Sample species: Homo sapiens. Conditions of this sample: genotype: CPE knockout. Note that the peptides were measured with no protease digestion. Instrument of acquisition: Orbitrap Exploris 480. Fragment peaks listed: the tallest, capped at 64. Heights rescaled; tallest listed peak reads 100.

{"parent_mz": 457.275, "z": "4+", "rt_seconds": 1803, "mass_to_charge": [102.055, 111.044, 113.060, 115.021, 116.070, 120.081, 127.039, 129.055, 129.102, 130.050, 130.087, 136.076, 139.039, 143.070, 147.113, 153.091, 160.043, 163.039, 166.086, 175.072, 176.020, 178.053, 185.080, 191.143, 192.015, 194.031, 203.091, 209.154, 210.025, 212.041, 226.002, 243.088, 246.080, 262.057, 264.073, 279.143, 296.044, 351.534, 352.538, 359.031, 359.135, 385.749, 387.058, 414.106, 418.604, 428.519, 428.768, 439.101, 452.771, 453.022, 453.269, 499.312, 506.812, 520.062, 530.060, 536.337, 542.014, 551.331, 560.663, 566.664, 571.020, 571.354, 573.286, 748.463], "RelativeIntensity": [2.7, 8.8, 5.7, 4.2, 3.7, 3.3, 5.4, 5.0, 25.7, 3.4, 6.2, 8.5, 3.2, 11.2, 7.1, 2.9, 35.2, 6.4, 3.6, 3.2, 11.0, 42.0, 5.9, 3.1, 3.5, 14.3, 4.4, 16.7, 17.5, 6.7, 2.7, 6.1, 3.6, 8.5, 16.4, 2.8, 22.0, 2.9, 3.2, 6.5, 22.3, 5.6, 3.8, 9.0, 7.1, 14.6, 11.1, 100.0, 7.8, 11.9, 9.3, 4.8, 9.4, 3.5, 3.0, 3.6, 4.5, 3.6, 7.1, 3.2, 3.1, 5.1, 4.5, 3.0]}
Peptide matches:
1. DSKIELKLEKREPLK	probable
Modifications: none
Elemental formula: C81H144N22O25
Share of listed intensity explained: 26%
Protein match: Lamina-associated polypeptide 2, isoforms beta/gamma (TMPO, P42167)
Observed mass: 1825.071 Da
Ions assigned:
147.113	y1 +K
385.749	y6++
506.812	y8++ +LE
418.604	y10+++ +LK
748.463	y12++ +IE
499.312	y12+++
542.014	y13+++ +K
571.020	y14+++ +S
428.519	y14++++
166.086	b3++ +DSK
573.286	b5 +IE
560.663	b14+++
129.102	y1-H2O
130.087	y1-NH3
175.072	a2
452.771	precursor-H2O++++
453.022	precursor-NH3++++
102.055	imm(E)
428.768	y14++++ M+1
453.269	precursor-NH3++++ M+1
571.354	y14+++ M+1